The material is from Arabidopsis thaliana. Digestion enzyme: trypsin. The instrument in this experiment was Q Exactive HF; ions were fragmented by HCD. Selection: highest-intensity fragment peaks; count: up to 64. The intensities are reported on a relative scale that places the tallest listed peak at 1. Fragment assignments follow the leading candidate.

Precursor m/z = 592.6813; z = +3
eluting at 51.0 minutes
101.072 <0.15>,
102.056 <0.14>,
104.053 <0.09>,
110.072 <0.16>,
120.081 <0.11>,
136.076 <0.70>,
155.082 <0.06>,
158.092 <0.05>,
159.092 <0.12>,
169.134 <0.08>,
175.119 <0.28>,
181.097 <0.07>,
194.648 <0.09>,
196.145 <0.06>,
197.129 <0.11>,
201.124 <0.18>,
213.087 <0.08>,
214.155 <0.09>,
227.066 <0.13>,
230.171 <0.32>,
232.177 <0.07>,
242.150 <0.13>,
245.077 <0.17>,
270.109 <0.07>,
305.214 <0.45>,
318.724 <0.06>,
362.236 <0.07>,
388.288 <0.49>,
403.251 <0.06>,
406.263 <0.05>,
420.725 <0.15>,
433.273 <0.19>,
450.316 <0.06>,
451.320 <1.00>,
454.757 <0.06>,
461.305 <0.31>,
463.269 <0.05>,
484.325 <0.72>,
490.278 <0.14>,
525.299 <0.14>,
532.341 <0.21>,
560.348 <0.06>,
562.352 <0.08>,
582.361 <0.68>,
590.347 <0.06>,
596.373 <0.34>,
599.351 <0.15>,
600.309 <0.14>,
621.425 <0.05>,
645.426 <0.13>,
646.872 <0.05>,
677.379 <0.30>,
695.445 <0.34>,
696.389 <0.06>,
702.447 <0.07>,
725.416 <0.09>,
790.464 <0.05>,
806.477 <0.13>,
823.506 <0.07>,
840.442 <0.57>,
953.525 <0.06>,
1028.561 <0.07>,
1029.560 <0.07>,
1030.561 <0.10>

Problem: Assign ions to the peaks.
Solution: y1 451.320 | y2 582.361 | y3 695.445 | y4 823.506 | b2 596.373 | b3 725.416 | b4 840.442 | b4^2 420.725 | b5 953.525 | y4-NH3 806.477 | int. K[+304.2071]ED 677.379 | int. K[+304.2071]EDI 790.464 | imm. Q 101.072 | imm. E 102.056 | imm. M 104.053 | imm. Y 136.076 | tag ion 305.214

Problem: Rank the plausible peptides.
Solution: YK[+304.2071]EDIQLMK[+304.2071], 99%

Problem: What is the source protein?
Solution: Beta-D-glucopyranosyl abscisate beta-glucosidase (BGLU18, Q9SE50), residues 99 to 107; the same sequence is also encoded elsewhere (other genes: 14).

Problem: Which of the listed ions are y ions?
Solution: y1, y2, y3 and y4.

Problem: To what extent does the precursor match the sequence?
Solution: Calc. m/z 592.6789, error +4.1 ppm.